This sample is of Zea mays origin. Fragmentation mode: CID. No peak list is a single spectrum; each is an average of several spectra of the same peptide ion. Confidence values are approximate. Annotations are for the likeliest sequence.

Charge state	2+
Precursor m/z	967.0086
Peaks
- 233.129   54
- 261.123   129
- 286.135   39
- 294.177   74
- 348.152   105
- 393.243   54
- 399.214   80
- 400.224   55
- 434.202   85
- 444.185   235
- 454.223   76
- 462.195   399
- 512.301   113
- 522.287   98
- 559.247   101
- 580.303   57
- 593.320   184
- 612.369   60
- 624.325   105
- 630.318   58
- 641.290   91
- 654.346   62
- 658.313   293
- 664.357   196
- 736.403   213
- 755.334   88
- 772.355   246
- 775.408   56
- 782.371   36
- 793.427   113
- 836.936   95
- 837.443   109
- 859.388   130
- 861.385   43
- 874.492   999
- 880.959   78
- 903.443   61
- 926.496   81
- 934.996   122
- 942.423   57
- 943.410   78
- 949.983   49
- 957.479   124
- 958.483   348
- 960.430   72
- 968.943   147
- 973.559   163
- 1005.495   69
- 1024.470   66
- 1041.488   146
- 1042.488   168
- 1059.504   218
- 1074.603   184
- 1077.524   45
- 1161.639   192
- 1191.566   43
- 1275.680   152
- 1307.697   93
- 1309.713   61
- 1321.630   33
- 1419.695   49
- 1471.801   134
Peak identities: a2 at 233.129; b2 at 261.123; y2 at 294.177; b3 at 348.152; y3 at 393.243; a4 at 434.202; b4-H2O at 444.185; b4 at 462.195; y4 at 522.287; b5 at 559.247; y5 at 593.320; a6 at 630.318; b6-NH3 at 641.290; b6 at 658.313; y6 at 664.357; y14(2+) at 736.403; b7-NH3 at 755.334; b7 at 772.355; y15(2+) at 793.427; y16(2+) at 836.936; y16(2+) 13C at 837.443; b8 at 859.388; y8 at 874.492; p-CH4SO(2+) at 934.996; b9-H2O at 942.423; b9-NH3 at 943.410; p-NH3(2+) at 958.483; b9 at 960.430; y9 at 973.559; b10-H2O at 1041.488; b10-H2O 13C at 1042.488; b10 at 1059.504; y10 at 1074.603; y11 at 1161.639; y12 at 1275.680; y14 at 1471.801
Candidates: {"M[Oxidation]ISNPVNSTVPIAAEVFK": "secure"}
Modifications: oxidation on M1 | Formula: C86H141N21O27S | Backbone bonds with an ion: 14 of 17